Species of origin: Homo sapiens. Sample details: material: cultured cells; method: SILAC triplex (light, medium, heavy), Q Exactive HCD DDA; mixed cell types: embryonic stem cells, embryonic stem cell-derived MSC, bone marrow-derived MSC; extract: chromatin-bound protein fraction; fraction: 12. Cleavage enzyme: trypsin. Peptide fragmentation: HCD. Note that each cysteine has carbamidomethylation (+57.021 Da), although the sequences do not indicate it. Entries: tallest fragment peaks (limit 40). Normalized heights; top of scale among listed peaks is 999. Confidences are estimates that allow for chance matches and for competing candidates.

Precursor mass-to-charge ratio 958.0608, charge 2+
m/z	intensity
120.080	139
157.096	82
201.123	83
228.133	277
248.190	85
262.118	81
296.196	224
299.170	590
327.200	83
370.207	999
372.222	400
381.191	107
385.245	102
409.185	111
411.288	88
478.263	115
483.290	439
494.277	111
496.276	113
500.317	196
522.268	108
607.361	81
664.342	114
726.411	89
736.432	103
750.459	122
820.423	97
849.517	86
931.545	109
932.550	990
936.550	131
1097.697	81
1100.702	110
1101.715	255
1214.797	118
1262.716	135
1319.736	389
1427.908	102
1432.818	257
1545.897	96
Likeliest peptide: (+43.01)-LAAAILGGVDQIHIKPGAK
Confidence in the match: 0.99
Modified residues: carbamylation on the N-terminus; Molecular formula: C86H147N25O24; Share of listed intensity explained: 52%; Bonds covered: 10 of 18; Organism: Homo sapiens; Neutral mass: 1914.107 Da
What each peak is: 372.222 -> y(4); 500.317 -> y(5) +K; 750.459 -> y(7) +HI; 1262.716 -> y(12); 1319.736 -> y(13) +G; 1432.818 -> y(14) +L; 1545.897 -> y(15) +I; 157.096 -> b(1) +(+43.01)-L; 228.133 -> b(2) +A; 299.170 -> b(3) +A; 370.207 -> b(4) +A; 483.290 -> b(5) +I; 201.123 -> y(2)-NH3; 327.200 -> int. AAAI